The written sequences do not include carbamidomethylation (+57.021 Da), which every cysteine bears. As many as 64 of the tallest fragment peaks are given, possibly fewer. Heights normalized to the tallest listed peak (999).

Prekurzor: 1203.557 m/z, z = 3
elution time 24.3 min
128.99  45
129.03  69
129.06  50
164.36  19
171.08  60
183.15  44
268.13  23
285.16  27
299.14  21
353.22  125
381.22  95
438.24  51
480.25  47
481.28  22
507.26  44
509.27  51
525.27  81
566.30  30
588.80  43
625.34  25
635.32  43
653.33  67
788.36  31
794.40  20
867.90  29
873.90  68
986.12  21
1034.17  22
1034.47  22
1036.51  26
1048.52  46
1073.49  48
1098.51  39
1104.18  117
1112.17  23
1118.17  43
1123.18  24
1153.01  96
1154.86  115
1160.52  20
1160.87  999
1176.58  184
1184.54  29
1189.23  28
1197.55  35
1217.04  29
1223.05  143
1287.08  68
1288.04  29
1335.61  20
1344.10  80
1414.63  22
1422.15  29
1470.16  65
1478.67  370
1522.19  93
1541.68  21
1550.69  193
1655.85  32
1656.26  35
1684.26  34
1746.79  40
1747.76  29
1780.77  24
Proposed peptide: GAP[Oxidation]GPIGSP[Oxidation]GVNGAP[Oxidation]GEAGRDGNP[Oxidation]GNDGAP[Oxidation]GRNGAP[Oxidation]GYK
Posterior probability: 40%
Other candidates: another sequence or form - 60%
Neutral mass: 3607.649 Da
Identified fragments: y(4) at 480.25 | y(10) at 1048.52 | y(12) at 1176.58 | y(12)^2 at 588.80 | y(16)^2 at 788.36 | y(18) at 1746.79 | y(18)^2 at 873.90 | y(22)^2 at 1073.49 | y(25)^2 at 1223.05 | y(27)^2 at 1287.08 | y(28)^2 at 1344.10 | y(30)^2 at 1422.15 | y(31)^2 at 1478.67 | y(32)^2 at 1522.19 | y(33)^2 at 1550.69 | y(36)^2 at 1684.26 | y(36)^3 at 1123.18 | y(37)^3 at 1160.87 | y(38)^3 at 1184.54 | b(4) at 299.14 | b(6) at 509.27 | b(7) at 566.30 | b(8) at 653.33 | b(12) at 1036.51 | b(27)^2 at 1217.04 | y(31)-NH3^2 at 1470.16 | y(33)-H2O^2 at 1541.68 | b(8)-H2O at 635.32 | a(6) at 481.28 | a(8) at 625.34 | precursor-H2O^3 at 1197.55 | P[Oxidation]G internal at 171.08 | P[Oxidation]GP internal at 268.13 | P[Oxidation]GPI internal at 381.22 | P[Oxidation]GPIG internal at 438.24 | P[Oxidation]GPIGS internal at 525.27

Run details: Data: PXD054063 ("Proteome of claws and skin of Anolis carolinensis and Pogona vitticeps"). Organisms in this study: Anolis carolinensis and Pogona vitticeps. The sample was digested using trypsin. Measured on Orbitrap Exploris 480 (HCD).